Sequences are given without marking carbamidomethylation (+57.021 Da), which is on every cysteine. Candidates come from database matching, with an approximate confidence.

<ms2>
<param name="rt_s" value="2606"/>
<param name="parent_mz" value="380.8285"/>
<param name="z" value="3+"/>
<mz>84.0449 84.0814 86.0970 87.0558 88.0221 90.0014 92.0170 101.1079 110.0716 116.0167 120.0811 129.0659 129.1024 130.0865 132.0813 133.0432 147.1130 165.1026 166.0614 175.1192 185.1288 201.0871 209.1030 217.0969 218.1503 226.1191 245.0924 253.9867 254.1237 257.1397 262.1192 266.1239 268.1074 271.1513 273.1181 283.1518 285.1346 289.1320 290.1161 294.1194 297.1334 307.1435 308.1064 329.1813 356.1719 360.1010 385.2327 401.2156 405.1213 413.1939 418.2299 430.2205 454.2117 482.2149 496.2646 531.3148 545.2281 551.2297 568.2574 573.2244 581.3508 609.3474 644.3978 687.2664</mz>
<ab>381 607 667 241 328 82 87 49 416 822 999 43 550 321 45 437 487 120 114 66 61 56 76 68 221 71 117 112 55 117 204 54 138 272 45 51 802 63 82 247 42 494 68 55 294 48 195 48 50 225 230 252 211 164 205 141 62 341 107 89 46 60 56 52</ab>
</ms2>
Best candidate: FHAGCNFCK (99%)
Modifications: only the fixed ones | Calculated monoisotopic mass: 1139.4641 Da | Precursor mass error: -0.3 ppm | Matched intensity: 53% | Backbone bonds with an ion: 7 of 8
What each peak is: 84.0814 [imm(K-NH3)]; 87.0558 [imm(N)]; 101.1079 [imm(K)]; 110.0716 [imm(H)]; 120.0811 [imm(F)]; 129.1024 [y1-H2O]; 130.0865 [y1-NH3]; 133.0432 [imm(C(cam))]; 147.1130 [y1]; 257.1397 [a2]; 266.1239 [int(HAG)]; 285.1346 [b2]; 289.1320 [y2-H2O]; 290.1161 [y2-NH3]; 307.1435 [y2]; 356.1719 [b3]; 413.1939 [b4]; 454.2117 [y3]; 545.2281 [a5]; 551.2297 [y4-NH3]; 568.2574 [y4]; 573.2244 [b5]; 687.2664 [b6]
Likely co-fragmented peptide: RNPQLLAEAK (3+), giving 218.1503 [y2]; 271.1513 [b2]; 418.2299 [y4]; 496.2646 [b4]; 531.3148 [y5]; 609.3474 [b5]; 644.3978 [y6]

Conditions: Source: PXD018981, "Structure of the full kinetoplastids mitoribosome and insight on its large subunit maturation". Species in the dataset: Leishmania tarentolae and Trypanosoma cruzi cruzi. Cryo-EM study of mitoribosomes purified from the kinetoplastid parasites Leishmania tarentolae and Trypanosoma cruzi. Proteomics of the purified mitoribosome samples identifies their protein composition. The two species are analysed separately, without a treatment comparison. For digestion, trypsin was used. Acquisition instrument: Q Exactive.